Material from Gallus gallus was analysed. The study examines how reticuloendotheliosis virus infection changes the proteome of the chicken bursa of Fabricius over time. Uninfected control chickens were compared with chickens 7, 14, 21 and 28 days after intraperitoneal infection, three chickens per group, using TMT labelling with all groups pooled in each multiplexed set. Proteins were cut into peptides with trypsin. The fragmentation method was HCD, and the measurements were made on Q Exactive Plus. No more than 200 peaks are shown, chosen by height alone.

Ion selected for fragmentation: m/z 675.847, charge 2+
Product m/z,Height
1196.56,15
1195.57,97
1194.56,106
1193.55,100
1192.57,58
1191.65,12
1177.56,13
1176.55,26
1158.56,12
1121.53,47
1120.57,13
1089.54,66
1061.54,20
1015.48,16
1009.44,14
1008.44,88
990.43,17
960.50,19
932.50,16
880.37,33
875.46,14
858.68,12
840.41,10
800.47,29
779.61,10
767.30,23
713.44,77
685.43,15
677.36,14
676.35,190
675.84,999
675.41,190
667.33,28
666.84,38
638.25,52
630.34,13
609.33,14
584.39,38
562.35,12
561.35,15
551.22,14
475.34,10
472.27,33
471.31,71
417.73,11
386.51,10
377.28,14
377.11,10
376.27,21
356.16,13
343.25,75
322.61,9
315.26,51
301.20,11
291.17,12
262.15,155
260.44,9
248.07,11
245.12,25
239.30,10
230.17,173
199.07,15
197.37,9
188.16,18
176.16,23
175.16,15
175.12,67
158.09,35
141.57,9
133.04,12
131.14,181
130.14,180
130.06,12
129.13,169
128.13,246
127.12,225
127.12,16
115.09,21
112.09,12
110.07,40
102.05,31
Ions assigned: 175.12 is y1; 262.15 is y2; 551.22 is y4; 638.25 is y5; 767.30 is y6; 880.37 is y7; 1008.44 is y8; 343.25 is b1; 471.31 is b2; 584.39 is b3; 713.44 is b4; 800.47 is b5; 960.50 is b6; 1089.54 is b7; 158.09 is y1-NH3; 245.12 is y2-NH3; 990.43 is y8-H2O; 1158.56 is b8-H2O; 315.26 is a1; 1061.54 is a7; 666.84 is prec-H2O 2+; 667.33 is prec-NH3 2+; 675.84 is prec 2+; 248.07 is int. SC[+57.0215]; 377.11 is int. ESC[+57.0215]; 102.05 is immonium E; 112.09 is immonium R-NH3; 133.04 is immonium C(cam); 230.17 is intact tag; 127.12 is reporter; 128.13 is reporter; 129.13 is reporter; 130.14 is reporter; 131.14 is reporter; 676.35 is prec 2+ 13C; 1009.44 is y8 13C
Potential peptides:
- [+229.1629]-LQLESC[+57.0215]ESR: 0.99
PTMs: a TMT 6/10/11-plex tag on the N-terminus and carbamidomethylation on C6 | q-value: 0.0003 | Source protein: Desmoplakin spectrin-like domain-containing protein (LOC107050955, A0A8V0Y0I0) | Neutral mass: 1349.679 Da